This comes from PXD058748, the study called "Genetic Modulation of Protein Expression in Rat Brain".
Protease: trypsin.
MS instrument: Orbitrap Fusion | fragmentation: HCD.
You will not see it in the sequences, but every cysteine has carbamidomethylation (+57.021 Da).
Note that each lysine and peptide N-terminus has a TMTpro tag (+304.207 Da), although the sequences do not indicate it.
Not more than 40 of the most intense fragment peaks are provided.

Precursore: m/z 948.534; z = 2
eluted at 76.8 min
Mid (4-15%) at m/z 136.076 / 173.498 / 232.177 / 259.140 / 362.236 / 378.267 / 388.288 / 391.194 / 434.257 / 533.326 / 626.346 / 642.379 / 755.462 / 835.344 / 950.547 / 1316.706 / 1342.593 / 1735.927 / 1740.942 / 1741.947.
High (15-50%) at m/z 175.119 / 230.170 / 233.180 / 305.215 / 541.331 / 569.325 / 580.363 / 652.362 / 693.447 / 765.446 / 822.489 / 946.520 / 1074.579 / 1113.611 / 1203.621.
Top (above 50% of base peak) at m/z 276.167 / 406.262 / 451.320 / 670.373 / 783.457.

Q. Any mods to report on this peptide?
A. None to report.

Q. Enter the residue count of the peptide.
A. Residue count: 10.

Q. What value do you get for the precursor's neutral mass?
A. (m/z − 1.00728) × 2 = 1895.053 Da.

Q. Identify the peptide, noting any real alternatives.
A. TYTIYQELEK, 0.99

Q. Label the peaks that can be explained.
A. 136.076 [Imm-Y], 305.215 [cleaved tag], 378.267 [a1], 406.262 [b1], 451.320 [y1], 541.331 [a2], 569.325 [b2], 580.363 [y2], 642.379 [a3], 652.362 [b3-H2O], 670.373 [b3], 693.447 [y3], 755.462 [a4], 765.446 [b4-H2O], 783.457 [b4], 822.489 [y4], 946.520 [b5], 950.547 [y5], 1074.579 [b6], 1113.611 [y6], 1203.621 [b7], 1316.706 [b8]

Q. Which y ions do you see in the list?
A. y1, y2, y3, y4, y5 and y6.